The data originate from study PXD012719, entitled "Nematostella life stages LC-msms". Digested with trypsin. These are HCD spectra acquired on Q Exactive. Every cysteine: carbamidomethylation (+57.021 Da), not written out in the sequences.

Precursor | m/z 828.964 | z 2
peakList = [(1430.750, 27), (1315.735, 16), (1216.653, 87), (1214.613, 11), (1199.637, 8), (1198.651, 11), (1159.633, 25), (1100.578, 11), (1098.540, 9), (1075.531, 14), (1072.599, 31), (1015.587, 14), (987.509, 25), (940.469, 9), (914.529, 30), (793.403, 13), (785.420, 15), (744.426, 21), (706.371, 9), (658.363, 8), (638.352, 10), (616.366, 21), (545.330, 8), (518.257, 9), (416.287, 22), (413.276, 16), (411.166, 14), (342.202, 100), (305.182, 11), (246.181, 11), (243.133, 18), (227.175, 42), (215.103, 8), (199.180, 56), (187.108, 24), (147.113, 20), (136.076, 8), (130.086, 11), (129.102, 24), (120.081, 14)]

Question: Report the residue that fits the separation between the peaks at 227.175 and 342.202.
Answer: For a gap of 115.027, the match is aspartate (D), with residue mass 115.027.

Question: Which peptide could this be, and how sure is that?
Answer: ILDVGSGTGLQAEGLVK
Probability: 99%
Close rivals: -

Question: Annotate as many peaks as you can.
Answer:
y1	147.11
y2	246.18
y4	416.29
y5	545.33
y6	616.37
y7	744.43
y9	914.53
y10	1015.59
y11	1072.60
y12	1159.63
y13	1216.65
y14++	658.36
y15	1430.75
b2	227.18
b3	342.20
y1-H2O	129.10
y1-NH3	130.09
y13-H2O	1198.65
y13-NH3	1199.64
a2	199.18
internal DV-CO	187.11
internal DV	215.10